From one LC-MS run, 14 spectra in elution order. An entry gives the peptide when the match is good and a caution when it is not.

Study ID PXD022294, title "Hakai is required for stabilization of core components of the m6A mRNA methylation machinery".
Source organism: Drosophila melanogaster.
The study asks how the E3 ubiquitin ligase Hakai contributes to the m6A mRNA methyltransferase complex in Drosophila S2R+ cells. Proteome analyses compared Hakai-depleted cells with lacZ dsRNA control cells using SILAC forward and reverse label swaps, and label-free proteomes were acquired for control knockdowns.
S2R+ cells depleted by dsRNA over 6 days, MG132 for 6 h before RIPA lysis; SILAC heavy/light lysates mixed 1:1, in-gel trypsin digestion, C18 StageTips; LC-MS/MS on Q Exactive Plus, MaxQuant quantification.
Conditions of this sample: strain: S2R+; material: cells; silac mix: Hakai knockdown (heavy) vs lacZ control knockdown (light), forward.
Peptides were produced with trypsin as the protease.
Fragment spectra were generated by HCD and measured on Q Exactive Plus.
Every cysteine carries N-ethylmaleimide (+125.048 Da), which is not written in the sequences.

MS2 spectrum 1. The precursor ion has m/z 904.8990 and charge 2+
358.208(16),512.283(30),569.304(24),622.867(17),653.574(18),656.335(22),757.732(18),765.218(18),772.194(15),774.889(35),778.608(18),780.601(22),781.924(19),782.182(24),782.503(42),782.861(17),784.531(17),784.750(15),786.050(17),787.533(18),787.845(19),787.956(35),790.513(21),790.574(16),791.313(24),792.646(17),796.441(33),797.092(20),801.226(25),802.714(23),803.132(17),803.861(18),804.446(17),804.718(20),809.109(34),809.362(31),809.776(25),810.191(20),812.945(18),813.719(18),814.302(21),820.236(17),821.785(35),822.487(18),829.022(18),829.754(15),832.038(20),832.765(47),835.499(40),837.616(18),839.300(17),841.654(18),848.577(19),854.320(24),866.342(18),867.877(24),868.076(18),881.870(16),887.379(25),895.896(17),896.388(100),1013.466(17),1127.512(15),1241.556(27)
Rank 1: GPGNNQNNNQ(deam)NSGPGPNK, 0.30; else GPGNNQNNN(deam)QNSGPGPNK, 0.30; else GPGNNQNNNQN(deam)SGPGPNK, 0.25
Explained peaks, assuming the first: y(3)+ = 358.208 | y(5)+ = 512.283 | y(6)+ = 569.304 | y(7)+ = 656.335 | y(17)-NH3++ = 867.877 | parent-H2O++ = 895.896 | parent-NH3++ = 896.388 | y(10)+ = 1013.466 | y(11)+ = 1127.512 | y(12)+ = 1241.556

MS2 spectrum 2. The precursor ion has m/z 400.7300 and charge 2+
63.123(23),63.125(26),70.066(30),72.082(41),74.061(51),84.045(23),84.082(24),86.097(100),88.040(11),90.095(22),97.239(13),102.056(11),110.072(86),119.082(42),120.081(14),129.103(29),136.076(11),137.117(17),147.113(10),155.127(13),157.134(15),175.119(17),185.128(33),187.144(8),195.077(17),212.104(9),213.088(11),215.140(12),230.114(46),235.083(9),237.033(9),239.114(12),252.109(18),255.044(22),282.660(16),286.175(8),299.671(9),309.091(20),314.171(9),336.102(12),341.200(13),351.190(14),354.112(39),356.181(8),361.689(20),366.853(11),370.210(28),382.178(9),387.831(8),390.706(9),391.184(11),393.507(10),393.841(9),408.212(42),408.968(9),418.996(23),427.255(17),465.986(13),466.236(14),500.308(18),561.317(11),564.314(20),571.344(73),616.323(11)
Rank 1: TQATITR(+10), 0.95
Modified residues: a heavy SILAC label on R7
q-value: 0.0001
Explained peaks: a(1)+ = 74.061 | immonium Q-NH3 = 84.045 | immonium L/I = 86.097 | y(1)+ = 185.128 | b(2)-H2O+ = 212.104 | b(2)-NH3+ = 213.088 | b(2)+ = 230.114 | y(2)+ = 286.175 | y(6)-H2O++ = 341.200 | y(4)+ = 500.308 | y(5)+ = 571.344

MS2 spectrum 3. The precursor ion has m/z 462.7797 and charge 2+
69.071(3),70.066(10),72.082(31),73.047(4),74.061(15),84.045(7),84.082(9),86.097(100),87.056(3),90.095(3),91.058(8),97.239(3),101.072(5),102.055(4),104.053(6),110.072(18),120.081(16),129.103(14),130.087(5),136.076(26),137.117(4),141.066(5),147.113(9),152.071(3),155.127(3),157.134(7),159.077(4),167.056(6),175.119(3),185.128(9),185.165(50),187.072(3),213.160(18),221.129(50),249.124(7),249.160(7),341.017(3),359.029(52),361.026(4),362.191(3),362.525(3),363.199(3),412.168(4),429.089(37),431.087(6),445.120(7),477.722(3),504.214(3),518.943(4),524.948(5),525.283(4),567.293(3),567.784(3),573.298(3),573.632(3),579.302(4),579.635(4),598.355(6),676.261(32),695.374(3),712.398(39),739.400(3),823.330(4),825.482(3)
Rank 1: VINSNVLR(+10), 0.55
Explained peaks: immonium V = 72.082 | immonium L/I = 86.097 | immonium N = 87.056 | y(1)+ = 185.128 | a(2)+ = 185.165 | b(2)+ = 213.160 | y(5)+ = 598.355 | y(6)-NH3+ = 695.374 | y(6)+ = 712.398 | y(7)+ = 825.482

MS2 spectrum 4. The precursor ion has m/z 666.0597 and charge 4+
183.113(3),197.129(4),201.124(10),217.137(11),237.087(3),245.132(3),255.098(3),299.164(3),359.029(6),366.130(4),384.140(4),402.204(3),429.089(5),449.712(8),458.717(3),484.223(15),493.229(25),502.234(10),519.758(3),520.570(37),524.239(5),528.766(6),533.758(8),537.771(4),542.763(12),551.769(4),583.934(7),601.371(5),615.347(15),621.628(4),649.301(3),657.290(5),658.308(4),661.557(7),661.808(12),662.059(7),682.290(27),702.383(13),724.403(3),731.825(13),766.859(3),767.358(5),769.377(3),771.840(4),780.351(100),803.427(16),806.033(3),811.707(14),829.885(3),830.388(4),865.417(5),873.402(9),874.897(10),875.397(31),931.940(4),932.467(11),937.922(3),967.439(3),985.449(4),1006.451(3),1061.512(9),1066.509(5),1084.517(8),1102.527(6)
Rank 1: EVGNHLHESVPVSNDEDEN(deam)RVER, 0.80
Explained peaks: internal-VP = 197.129 | a(2)+ = 201.124 | y(6)++ = 402.204 | b(8)-H2O++ = 449.712 | b(8)++ = 458.717 | b(9)-H2O++ = 493.229 | b(9)++ = 502.234 | y(13)+++ = 520.570 | y(8)++ = 524.239 | b(10)-H2O++ = 542.763 | b(10)++ = 551.769 | parent-H2O++++ = 661.557 | parent-NH3++++ = 661.808 | parent-NH3++++ 13C = 662.059 | y(11)++ = 682.290 | y(12)++ = 731.825 | b(7)-H2O+ = 769.377 | y(13)-NH3++ = 771.840 | y(13)++ = 780.351 | y(21)+++ = 811.707 | y(14)++ = 829.885 | y(14)++ 13C = 830.388 | y(15)++ = 873.402 | y(16)++ = 937.922 | b(9)-H2O+ = 985.449 | y(17)++ = 1006.451 | b(10)-H2O+ = 1084.517 | b(10)+ = 1102.527

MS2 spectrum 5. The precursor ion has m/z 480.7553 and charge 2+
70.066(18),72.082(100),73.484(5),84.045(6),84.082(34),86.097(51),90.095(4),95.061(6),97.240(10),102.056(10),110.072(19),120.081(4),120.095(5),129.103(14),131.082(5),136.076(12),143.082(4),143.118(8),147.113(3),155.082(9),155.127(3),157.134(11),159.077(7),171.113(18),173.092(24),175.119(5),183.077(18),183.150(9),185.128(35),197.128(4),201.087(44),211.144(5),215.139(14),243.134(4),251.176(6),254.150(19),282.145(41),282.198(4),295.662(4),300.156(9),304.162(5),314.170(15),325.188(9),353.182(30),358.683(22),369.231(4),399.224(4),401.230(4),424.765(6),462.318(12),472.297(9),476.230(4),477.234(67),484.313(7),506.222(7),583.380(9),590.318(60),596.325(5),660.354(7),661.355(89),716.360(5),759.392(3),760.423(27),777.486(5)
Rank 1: EAVALYER(+10), 0.99
Modified residues: a heavy SILAC label on R8
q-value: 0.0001
Explained peaks: immonium V = 72.082 | immonium E-H2O = 84.045 | immonium L/I = 86.097 | a(1)+ = 102.056 | immonium Y = 136.076 | internal-AV-CO = 143.118 | internal-AV = 171.113 | a(2)+ = 173.092 | b(2)-H2O+ = 183.077 | y(1)+ = 185.128 | b(2)+ = 201.087 | b(3)-H2O+ = 282.145 | y(4)++ = 295.662 | b(3)+ = 300.156 | y(2)+ = 314.170 | b(4)-H2O+ = 353.182 | y(3)+ = 477.234 | y(4)+ = 590.318 | y(5)+ = 661.355 | y(6)+ = 760.423

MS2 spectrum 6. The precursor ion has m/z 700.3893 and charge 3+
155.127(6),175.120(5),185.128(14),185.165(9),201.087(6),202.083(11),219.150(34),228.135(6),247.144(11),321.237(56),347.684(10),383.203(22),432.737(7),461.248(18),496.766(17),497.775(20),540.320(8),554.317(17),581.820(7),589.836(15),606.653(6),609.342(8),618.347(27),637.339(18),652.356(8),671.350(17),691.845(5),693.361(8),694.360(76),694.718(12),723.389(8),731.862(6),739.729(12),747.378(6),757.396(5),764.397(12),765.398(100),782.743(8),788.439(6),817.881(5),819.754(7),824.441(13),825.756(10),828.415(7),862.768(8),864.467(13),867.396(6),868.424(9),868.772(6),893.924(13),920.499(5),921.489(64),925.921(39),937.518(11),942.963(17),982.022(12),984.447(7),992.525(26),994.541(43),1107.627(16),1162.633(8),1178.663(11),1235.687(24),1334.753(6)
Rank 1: K(+8)STQAQATLGLAGVAGGSGDK(+8)R(+10), 0.99
Modified residues: a heavy SILAC label on K1, a heavy SILAC label on K21 and a heavy SILAC label on R22
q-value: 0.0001
Explained peaks: y(1)+ = 185.128 | internal-GGS = 202.083 | internal-AGV = 228.135 | y(4)++ = 247.144 | y(2)+ = 321.237 | y(7)++ = 347.684 | y(8)++ = 383.203 | y(9)++ = 432.737 | y(10)++ = 461.248 | y(11)++ = 496.766 | b(10)++ = 497.775 | b(11)++ = 554.317 | y(13)++ = 581.820 | b(12)++ = 589.836 | b(13)-H2O++ = 609.342 | b(13)++ = 618.347 | y(6)+ = 637.339 | b(6)+ = 652.356 | y(7)+ = 694.360 | parent-NH3+++ = 694.718 | b(7)+ = 723.389 | y(8)+ = 765.398 | y(17)++ = 788.439 | b(8)+ = 824.441 | y(9)+ = 864.467 | b(9)-NH3+ = 920.499 | y(10)+ = 921.489 | b(9)+ = 937.518 | y(21)++ = 982.022 | y(11)+ = 992.525 | b(10)+ = 994.541 | b(11)+ = 1107.627 | y(13)+ = 1162.633 | b(12)+ = 1178.663 | b(13)+ = 1235.687 | b(14)+ = 1334.753

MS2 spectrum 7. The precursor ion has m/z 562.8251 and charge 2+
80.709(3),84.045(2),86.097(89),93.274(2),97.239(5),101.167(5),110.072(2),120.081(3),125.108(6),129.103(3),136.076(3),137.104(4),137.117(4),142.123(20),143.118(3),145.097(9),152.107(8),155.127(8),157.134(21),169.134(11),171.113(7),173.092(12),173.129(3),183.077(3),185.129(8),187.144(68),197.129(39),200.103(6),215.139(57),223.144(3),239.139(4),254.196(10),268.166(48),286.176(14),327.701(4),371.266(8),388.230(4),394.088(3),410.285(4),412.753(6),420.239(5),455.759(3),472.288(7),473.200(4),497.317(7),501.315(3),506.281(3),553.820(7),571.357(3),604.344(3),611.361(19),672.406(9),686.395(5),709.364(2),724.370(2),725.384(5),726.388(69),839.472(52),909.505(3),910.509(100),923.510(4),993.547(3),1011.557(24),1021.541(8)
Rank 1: LTAIDNSGVVK(+8), 0.99
Modified residues: a heavy SILAC label on K11
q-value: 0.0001
Explained peaks: immonium L/I = 86.097 | y(1)-H2O+ = 137.117 | internal-TA-CO = 145.097 | y(1)+ = 155.127 | internal-AI-CO = 157.134 | internal-TA = 173.092 | internal-AI = 185.129 | a(2)+ = 187.144 | b(2)-H2O+ = 197.129 | b(2)+ = 215.139 | y(2)+ = 254.196 | b(3)-H2O+ = 268.166 | b(3)+ = 286.176 | y(4)+ = 410.285 | y(8)++ = 420.239 | y(9)++ = 455.759 | y(5)+ = 497.317 | y(10)++ = 506.281 | parent-H2O++ = 553.820 | y(6)+ = 611.361 | y(7)-NH3+ = 709.364 | y(7)+ = 726.388 | y(8)+ = 839.472 | y(9)+ = 910.509 | y(10)-H2O+ = 993.547 | y(10)+ = 1011.557

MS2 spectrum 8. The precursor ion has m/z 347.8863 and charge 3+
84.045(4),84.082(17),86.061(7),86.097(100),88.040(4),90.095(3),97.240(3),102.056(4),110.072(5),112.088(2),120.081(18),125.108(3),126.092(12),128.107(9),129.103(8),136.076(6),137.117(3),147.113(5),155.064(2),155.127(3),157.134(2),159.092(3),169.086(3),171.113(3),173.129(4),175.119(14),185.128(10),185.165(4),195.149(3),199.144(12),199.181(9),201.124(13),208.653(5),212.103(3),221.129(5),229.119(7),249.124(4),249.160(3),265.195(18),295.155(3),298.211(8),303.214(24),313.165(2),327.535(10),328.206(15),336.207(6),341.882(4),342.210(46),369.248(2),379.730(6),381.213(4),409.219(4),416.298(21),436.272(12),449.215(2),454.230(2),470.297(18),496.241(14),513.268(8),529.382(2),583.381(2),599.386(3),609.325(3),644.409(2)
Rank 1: (ac)-KLNDLIKR, 0.90
Modified residues: acetylation on the N-terminus
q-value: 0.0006
Explained peaks: immonium K-NH3 = 84.082 | b(1)++ = 86.061 | immonium L/I = 86.097 | immonium D = 88.040 | immonium R-NH3 = 112.088 | b(1)+ = 171.113 | y(1)+ = 175.119 | internal-DL-CO = 201.124 | y(3)++ = 208.653 | internal-DL = 229.119 | y(4)++ = 265.195 | y(2)+ = 303.214 | parent-H2O+++ = 341.882 | parent-NH3+++ = 342.210 | y(6)++ = 379.730 | b(3)-NH3+ = 381.213 | y(3)+ = 416.298 | y(7)++ = 436.272 | internal-DLIK = 470.297 | b(4)-NH3+ = 496.241 | b(4)+ = 513.268 | y(4)+ = 529.382 | b(5)-NH3+ = 609.325 | y(5)+ = 644.409

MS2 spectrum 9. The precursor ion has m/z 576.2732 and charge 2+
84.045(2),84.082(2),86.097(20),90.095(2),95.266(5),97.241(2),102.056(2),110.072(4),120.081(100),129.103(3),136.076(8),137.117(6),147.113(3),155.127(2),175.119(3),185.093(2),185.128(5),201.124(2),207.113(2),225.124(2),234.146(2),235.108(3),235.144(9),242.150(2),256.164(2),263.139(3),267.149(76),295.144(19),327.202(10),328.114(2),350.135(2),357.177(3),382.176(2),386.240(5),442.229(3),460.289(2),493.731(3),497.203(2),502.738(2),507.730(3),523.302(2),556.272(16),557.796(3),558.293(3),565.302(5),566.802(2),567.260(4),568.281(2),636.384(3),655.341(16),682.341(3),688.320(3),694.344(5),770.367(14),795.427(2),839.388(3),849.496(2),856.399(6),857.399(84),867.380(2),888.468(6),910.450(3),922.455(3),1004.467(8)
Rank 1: FFSDVNDAAR(+10), 0.99
Modified residues: a heavy SILAC label on R10
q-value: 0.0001
Explained peaks: immonium F = 120.081 | y(1)+ = 185.128 | internal-FS-CO = 207.113 | internal-FS = 235.108 | y(2)+ = 256.164 | a(2)+ = 267.149 | b(2)+ = 295.144 | y(3)+ = 327.202 | internal-FSD = 350.135 | b(3)+ = 382.176 | y(4)+ = 442.229 | y(9)-H2O++ = 493.731 | b(4)+ = 497.203 | y(9)++ = 502.738 | y(5)+ = 556.272 | y(6)+ = 655.341 | y(7)+ = 770.367 | y(8)-H2O+ = 839.388 | y(8)+ = 857.399 | y(9)+ = 1004.467

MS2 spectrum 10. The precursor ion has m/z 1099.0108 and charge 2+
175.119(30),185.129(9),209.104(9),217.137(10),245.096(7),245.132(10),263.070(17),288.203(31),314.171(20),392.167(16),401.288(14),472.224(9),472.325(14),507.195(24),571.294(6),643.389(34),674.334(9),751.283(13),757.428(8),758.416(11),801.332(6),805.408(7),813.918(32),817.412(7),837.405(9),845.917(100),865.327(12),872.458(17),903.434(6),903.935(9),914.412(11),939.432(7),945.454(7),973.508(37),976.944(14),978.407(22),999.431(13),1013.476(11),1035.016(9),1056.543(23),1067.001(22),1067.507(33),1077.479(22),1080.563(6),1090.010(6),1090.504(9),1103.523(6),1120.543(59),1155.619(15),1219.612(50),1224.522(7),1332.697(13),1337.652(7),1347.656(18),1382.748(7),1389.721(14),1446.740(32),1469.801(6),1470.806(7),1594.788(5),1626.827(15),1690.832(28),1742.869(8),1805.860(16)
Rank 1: MLM(diox)DPMGGIVM(ox)TNDGNAILR, 0.45; else MLMDPM(diox)GGIVM(ox)TNDGNAILR, 0.40
Explained peaks, assuming the first: y(1)+ = 175.119 | internal-AI = 185.129 | a(2)+ = 217.137 | b(2)+ = 245.132 | y(2)+ = 288.203 | y(3)+ = 401.288 | y(4)+ = 472.325 | y(6)+ = 643.389 | b(6)+ = 751.283 | y(7)+ = 758.416 | b(8)+ = 865.327 | y(8)+ = 872.458 | y(9)+ = 973.508 | y(18)++ = 976.944 | b(9)+ = 978.407 | y(10)-CH4SO+ = 1056.543 | b(10)+ = 1077.479 | parent-H2O++ = 1090.010 | parent-NH3++ = 1090.504 | y(10)-NH3+ = 1103.523 | y(10)+ = 1120.543 | y(11)-CH4SO+ = 1155.619 | y(11)+ = 1219.612 | b(11)+ = 1224.522 | y(12)+ = 1332.697 | y(14)-CH4SO+ = 1382.748 | y(13)+ = 1389.721 | y(14)+ = 1446.740

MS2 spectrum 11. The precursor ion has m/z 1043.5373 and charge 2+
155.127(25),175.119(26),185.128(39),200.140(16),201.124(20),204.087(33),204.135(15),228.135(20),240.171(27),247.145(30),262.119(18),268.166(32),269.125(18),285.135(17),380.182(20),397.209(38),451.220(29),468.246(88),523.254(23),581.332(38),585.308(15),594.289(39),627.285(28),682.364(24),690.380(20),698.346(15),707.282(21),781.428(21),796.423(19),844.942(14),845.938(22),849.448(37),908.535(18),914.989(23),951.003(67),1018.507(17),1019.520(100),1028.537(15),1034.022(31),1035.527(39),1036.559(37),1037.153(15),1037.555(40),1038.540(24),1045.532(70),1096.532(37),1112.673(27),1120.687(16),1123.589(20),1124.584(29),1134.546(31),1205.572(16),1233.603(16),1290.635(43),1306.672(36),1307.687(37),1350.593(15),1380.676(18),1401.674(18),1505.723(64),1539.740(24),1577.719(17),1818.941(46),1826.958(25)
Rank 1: (+26)-QLEAISQGVDPQTVAGDFGK, 0.90
Modified residues: an acetaldehyde adduct on the N-terminus
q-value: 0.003
Explained peaks: y(2)+ = 204.135 | internal-VAG = 228.135 | a(2)+ = 240.171 | b(2)+ = 268.166 | b(3)-NH3+ = 380.182 | b(3)+ = 397.209 | b(4)-NH3+ = 451.220 | b(4)+ = 468.246 | y(5)+ = 523.254 | b(5)+ = 581.332 | y(6)+ = 594.289 | b(7)+ = 796.423 | y(10)+ = 1019.520 | y(11)+ = 1134.546 | y(12)+ = 1233.603 | y(13)+ = 1290.635 | y(14)-NH3+ = 1401.674 | y(15)+ = 1505.723

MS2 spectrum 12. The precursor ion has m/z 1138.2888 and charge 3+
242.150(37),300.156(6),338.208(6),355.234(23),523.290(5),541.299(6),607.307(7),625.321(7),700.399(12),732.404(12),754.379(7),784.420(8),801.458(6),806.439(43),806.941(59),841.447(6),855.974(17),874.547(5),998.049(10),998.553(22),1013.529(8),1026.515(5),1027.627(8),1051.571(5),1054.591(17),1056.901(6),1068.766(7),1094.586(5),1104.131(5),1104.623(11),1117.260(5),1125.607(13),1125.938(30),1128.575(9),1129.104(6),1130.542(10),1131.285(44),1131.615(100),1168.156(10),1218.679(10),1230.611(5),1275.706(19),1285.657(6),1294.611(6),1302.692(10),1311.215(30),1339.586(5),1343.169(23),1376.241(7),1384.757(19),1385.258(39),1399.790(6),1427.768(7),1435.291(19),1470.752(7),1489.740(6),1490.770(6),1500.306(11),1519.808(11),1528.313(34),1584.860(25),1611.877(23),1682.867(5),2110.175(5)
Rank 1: QLIGETFANTQVIGNIVPDEKDIIQQELRK at M+3, 0.99
Modified residues: none
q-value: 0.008
Explained peaks: b(2)+ = 242.150 | internal-IGE = 300.156 | b(3)-NH3+ = 338.208 | b(3)+ = 355.234 | b(5)-H2O+ = 523.290 | b(5)+ = 541.299 | b(6)-NH3+ = 625.321 | y(11)++ = 700.399 | y(6)+ = 801.458 | y(13)++ = 806.439 | y(13)++ 13C = 806.941 | y(14)++ = 855.974 | y(17)++ = 998.049 | y(17)++ 13C = 998.553 | y(8)+ = 1027.627 | y(18)++ = 1054.591 | y(28)+++ = 1056.901 | y(19)++ = 1104.131 | y(19)++ 13C = 1104.623 | parent-H2O+++ = 1131.285 | parent-NH3+++ = 1131.615 | y(20)++ = 1168.156 | y(21)++ = 1218.679 | y(22)++ = 1275.706 | b(12)-NH3+ = 1285.657 | y(23)++ = 1311.215 | y(24)-NH3++ = 1376.241 | y(24)++ = 1384.757 | y(24)++ 13C = 1385.258 | y(11)+ = 1399.790 | y(25)++ = 1435.291 | y(27)-NH3++ = 1519.808 | y(27)++ = 1528.313 | y(28)++ = 1584.860 | y(13)+ = 1611.877 | b(16)-NH3+ = 1682.867

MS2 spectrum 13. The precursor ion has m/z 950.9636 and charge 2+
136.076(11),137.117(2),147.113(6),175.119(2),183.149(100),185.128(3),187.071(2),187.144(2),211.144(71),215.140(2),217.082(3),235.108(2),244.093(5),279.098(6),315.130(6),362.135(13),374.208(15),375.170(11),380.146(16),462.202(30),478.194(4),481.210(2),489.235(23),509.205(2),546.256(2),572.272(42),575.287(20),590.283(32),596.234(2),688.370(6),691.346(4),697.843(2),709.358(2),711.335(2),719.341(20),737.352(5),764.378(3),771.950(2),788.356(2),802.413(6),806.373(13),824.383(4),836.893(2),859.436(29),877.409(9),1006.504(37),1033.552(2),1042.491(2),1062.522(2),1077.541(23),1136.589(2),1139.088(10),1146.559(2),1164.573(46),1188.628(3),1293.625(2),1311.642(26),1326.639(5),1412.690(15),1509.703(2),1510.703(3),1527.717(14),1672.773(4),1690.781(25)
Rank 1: (+26)-AIYDTFSAFGNILSCK, 0.85
Modified residues: an acetaldehyde adduct on the N-terminus
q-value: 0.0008
Explained peaks: immonium Y = 136.076 | y(1)+ = 147.113 | a(2)+ = 183.149 | b(2)+ = 211.144 | internal-DT = 217.082 | internal-FS = 235.108 | internal-YD = 279.098 | internal-YDT-H2O = 362.135 | b(3)+ = 374.208 | y(2)+ = 375.170 | internal-YDT = 380.146 | y(3)+ = 462.202 | b(4)+ = 489.235 | b(5)-H2O+ = 572.272 | y(4)+ = 575.287 | b(5)+ = 590.283 | y(5)+ = 688.370 | y(12)-H2O++ = 697.843 | a(6)+ = 709.358 | b(6)-H2O+ = 719.341 | b(6)+ = 737.352 | y(6)+ = 802.413 | b(7)-H2O+ = 806.373 | b(7)+ = 824.383 | y(14)-H2O++ = 836.893 | y(7)+ = 859.436 | b(8)-H2O+ = 877.409 | y(8)+ = 1006.504 | b(9)+ = 1042.491 | y(9)+ = 1077.541 | y(10)-H2O+ = 1146.559 | y(10)+ = 1164.573 | y(11)-H2O+ = 1293.625 | y(11)+ = 1311.642 | b(12)+ = 1326.639 | y(12)+ = 1412.690 | y(13)-NH3+ = 1510.703 | y(13)+ = 1527.717 | y(14)-H2O+ = 1672.773 | y(14)+ = 1690.781

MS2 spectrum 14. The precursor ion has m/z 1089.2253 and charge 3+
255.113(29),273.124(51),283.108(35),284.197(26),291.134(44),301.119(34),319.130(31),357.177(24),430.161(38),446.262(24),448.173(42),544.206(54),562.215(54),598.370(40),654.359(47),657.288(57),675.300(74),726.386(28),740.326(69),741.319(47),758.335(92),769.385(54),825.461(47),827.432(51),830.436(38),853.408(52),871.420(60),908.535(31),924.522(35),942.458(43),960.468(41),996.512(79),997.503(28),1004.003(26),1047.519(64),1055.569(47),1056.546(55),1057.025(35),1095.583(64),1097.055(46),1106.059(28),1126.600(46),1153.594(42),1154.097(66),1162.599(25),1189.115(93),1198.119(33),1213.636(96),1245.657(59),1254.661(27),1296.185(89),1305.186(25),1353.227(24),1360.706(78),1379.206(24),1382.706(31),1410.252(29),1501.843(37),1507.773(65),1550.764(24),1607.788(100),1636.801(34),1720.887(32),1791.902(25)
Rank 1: (ac)-EFENLTLALVSSQAIGCNIVNIDAHDLAK, 0.85
Modified residues: acetylation on the N-terminus
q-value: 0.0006
Explained peaks: internal-ALV = 284.197 | a(2)+ = 291.134 | b(2)-H2O+ = 301.119 | b(2)+ = 319.130 | internal-ENL = 357.177 | b(3)-H2O+ = 430.161 | y(4)+ = 446.262 | b(3)+ = 448.173 | b(4)-H2O+ = 544.206 | b(4)+ = 562.215 | y(6)+ = 654.359 | b(5)-H2O+ = 657.288 | b(5)+ = 675.300 | b(6)-H2O+ = 758.335 | y(7)+ = 769.385 | b(7)-H2O+ = 871.420 | b(8)-H2O+ = 942.458 | b(8)+ = 960.468 | y(9)+ = 996.512 | y(18)++ = 1004.003 | y(19)++ = 1047.519 | y(10)+ = 1095.583 | y(20)++ = 1097.055 | y(21)++ = 1153.594 | y(21)++ 13C = 1154.097 | y(22)++ = 1189.115 | y(23)++ = 1245.657 | y(24)++ = 1296.185 | y(13)+ = 1550.764 | y(14)+ = 1607.788 | y(15)+ = 1720.887 | y(16)+ = 1791.902